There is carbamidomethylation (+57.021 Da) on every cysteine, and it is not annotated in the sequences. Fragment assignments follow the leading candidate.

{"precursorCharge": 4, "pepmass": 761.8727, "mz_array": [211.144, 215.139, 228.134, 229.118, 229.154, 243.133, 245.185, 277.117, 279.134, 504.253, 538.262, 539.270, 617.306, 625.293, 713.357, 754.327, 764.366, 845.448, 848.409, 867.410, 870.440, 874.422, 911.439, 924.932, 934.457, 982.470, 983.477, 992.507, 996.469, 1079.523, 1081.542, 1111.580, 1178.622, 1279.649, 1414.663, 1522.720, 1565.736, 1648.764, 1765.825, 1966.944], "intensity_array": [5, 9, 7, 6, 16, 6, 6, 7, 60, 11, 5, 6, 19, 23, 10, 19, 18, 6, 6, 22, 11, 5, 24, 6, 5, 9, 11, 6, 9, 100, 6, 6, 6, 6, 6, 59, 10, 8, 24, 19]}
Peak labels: 617.306 y5, 764.366 y6, 911.439 y7, 982.470 y8, 1079.523 y9, 1279.649 y11, 1765.825 b16, 983.477 b18^2+, 874.422 b16-H2O^2+, 924.932 b17-H2O^2+
Suggested sequence: SLAEDFAEQPIKDAVITVPAFFNQAER + a calcium ion in place of two protons (+37.947 Da) (site open) (confidence 0.40); else something unlisted (confidence 0.60)

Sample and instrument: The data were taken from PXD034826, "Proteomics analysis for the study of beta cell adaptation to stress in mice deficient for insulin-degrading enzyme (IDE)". Organism of origin: Mus musculus. The sample: strain: NOD; material: pancreatic islets. Proteins were cut into peptides with trypsin. Tandem mass spectra were obtained on timsTOF. Fragments with a clear isotope pattern were recalculated as singly charged ions.